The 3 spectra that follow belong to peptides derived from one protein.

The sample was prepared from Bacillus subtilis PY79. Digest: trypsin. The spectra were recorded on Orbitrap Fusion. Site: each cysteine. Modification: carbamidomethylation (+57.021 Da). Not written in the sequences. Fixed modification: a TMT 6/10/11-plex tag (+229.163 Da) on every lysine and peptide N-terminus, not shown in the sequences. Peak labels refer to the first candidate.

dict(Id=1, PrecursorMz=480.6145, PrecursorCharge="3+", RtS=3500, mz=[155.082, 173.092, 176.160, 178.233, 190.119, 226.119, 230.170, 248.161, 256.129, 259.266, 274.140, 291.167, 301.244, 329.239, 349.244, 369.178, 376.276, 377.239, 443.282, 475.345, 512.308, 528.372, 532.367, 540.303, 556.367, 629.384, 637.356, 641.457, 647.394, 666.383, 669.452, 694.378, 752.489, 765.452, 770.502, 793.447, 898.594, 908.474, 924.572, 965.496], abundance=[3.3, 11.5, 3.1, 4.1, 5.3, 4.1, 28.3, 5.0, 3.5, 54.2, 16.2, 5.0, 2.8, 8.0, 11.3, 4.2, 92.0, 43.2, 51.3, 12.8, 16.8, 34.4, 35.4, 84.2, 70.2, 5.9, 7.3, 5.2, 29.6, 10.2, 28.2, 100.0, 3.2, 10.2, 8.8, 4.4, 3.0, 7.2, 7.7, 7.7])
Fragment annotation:
b4: 694.378
y1: 376.276
b2: 540.303
b1: 377.239
y3: 532.367
y4: 647.394
intact tag: 230.170
a2: 512.308
y2: 475.345
a1: 349.244
a4: 666.383
a5: 765.452
b7: 965.496
b3: 637.356
b6: 908.474
y4-18: 629.384
b5: 793.447
internal-PGVD: 369.178
internal-PG: 155.082
Peptide: FYPGVDGVK
Match confidence: 99%

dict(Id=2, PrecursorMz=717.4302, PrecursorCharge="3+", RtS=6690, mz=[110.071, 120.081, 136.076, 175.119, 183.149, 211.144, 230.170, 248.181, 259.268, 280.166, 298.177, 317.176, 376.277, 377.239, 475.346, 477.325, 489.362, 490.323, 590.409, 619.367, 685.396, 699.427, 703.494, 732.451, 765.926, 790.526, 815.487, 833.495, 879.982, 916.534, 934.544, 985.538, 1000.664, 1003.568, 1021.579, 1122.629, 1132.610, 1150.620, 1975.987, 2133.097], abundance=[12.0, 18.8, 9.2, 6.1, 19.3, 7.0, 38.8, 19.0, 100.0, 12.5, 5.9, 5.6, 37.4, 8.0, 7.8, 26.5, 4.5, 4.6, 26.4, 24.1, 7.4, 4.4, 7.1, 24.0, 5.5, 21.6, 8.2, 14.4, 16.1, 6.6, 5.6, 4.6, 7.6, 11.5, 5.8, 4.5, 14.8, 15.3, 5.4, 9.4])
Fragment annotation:
intact tag: 230.170
y1: 376.277
y2: 477.325
y3: 590.409
b3: 619.367
b4: 732.451
y5: 790.526
internal-PI-28: 183.149
F immonium: 120.081
b8: 1150.620
b8-18: 1132.610
b5: 833.495
internal-PIS-18: 280.166
b7-18: 1003.568
b5-18: 815.487
b1: 377.239
y7: 1000.664
y4: 703.494
internal-PI: 211.144
b6-18: 916.534
internal-PIS: 298.177
b7: 1021.579
b6: 934.544
b2: 490.323
a8: 1122.629
Peptide: FIELTTSEPISILTK
Match confidence: 99%

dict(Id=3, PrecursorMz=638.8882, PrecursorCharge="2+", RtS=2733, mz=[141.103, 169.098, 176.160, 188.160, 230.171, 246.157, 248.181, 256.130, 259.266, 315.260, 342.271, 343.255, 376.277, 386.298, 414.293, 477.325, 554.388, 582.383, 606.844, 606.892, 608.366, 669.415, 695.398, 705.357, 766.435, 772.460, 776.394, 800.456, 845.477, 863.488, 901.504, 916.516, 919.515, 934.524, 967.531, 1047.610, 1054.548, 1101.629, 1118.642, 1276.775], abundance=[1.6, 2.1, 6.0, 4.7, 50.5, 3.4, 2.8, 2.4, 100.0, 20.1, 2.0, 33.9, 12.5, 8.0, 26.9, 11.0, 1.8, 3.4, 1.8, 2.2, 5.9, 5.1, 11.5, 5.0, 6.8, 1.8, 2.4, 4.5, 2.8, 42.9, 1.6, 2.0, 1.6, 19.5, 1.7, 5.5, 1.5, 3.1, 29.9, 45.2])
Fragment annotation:
intact tag: 230.171
prec: 1276.775
y6: 863.488
b1: 343.255
b2: 414.293
a1: 315.260
y7: 934.524
y1: 376.277
y4: 695.398
y2: 477.325
a2: 386.298
y5: 766.435
y3: 608.366
b5: 669.415
b6: 800.456
b4: 582.383
y6-18: 845.477
internal-PAS: 256.130
internal-AP: 169.098
y7-18: 916.516
a6: 772.460
a4: 554.388
internal-AP-28: 141.103
b7: 901.504
Peptide: LAPASMTK
Match confidence: 99%

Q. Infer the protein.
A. D-alanyl-D-alanine carboxypeptidase DacF (dacF, P38422).

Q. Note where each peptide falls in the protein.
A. LAPASMTK (60-67), FYPGVDGVK (222-230), FIELTTSEPISILTK (304-318).

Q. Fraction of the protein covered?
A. Residues covered: 32; residues in the protein: 389; coverage: 8%.